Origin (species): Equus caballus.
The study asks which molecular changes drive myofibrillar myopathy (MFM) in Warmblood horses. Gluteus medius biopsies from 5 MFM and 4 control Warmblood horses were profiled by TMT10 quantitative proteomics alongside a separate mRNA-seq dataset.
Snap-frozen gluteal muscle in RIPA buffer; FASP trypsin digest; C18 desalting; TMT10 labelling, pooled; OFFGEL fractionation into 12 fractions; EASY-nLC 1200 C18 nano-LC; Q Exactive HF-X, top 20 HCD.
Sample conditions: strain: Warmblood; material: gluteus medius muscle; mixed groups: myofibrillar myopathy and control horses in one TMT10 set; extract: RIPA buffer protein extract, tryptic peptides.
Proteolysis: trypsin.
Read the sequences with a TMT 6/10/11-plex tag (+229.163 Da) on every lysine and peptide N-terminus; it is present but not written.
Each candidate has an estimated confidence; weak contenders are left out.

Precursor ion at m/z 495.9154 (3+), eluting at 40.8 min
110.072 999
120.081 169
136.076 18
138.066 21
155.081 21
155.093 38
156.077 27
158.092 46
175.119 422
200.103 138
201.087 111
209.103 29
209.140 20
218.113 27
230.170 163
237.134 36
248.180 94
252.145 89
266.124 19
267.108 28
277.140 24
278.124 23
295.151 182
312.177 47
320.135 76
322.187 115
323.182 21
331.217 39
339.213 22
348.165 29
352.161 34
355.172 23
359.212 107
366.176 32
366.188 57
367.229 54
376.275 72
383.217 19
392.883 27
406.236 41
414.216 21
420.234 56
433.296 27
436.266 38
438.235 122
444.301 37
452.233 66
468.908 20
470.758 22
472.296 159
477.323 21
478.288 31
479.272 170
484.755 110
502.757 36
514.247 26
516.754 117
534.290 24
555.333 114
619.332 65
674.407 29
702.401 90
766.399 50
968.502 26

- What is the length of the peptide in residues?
  Residues: 10.

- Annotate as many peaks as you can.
  218.113: y2 +QA | 355.172: y3 +H | 359.212: b1 +E | 472.296: b2 +L | 619.332: b3 +M(ox) | 766.399: b4 +F | 452.233: b5++ +H | 516.754: b6++ +E | 200.103: y2-H2O | 201.087: y2-NH3 | 352.161: y6-NH3++ | 555.333: b3-CH4SO | 702.401: b4-CH4SO | 968.502: b6-CH4SO | 331.217: a1 | 444.301: a2 | 348.165: int. HEV-H2O | 366.176: int. HEV | 110.072: imm(H) | 120.081: imm(F) | 230.170: cleaved tag

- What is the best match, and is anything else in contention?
  ELM(ox)FHEVHQA (prob. 99%)

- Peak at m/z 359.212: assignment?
  m/z 359.212, ion b1, the first residue (E), charge 1+.